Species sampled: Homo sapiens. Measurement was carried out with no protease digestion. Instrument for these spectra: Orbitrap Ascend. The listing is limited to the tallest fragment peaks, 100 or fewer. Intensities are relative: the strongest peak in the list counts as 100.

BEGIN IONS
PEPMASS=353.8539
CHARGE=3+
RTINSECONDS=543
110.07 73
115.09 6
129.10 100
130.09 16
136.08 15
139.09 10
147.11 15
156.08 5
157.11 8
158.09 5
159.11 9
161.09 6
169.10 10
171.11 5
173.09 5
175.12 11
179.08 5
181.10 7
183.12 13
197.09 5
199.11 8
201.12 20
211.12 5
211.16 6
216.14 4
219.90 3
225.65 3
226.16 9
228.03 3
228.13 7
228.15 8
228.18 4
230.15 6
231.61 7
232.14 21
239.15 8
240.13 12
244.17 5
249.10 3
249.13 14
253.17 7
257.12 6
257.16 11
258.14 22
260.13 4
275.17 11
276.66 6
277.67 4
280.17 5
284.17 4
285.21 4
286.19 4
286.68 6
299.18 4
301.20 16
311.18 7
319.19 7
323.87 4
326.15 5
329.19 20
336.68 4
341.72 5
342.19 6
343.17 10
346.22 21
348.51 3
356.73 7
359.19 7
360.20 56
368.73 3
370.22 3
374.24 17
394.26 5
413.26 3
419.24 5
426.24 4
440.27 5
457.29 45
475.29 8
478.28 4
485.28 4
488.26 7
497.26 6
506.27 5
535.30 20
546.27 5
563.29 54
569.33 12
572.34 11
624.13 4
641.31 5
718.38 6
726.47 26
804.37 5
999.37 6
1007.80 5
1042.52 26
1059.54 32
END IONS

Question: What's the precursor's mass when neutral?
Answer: Mass (neutral) 1058.540 Da, computed as (m/z − 1.00728) × 3.

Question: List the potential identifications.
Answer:
1. RVYSGHQGR, near certain

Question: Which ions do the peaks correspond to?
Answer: 110.07 = Imm-H | 136.08 = Imm-Y | 157.11 = y1-H2O | 158.09 = y1-NH3 | 175.12 = y1 | 228.18 = a2 | 232.14 = y2 | 239.15 = b2-NH3 | 249.13 = y4(2+) | 342.19 = y3-H2O | 343.17 = y3-NH3 | 360.20 = y3 | 419.24 = b3 | 488.26 = b4-H2O | 497.26 = y4 | 506.27 = b4 | 535.30 = a5 | 546.27 = b5-NH3 | 563.29 = b5 | 641.31 = y6 | 804.37 = y7 | 1059.54 = precursor

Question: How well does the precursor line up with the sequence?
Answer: The error is +2.7 ppm relative to the theoretical m/z of 353.8529.

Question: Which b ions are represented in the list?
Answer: b3, b4 and b5.

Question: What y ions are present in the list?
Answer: y1, y2, y3, y4, y6 and y7.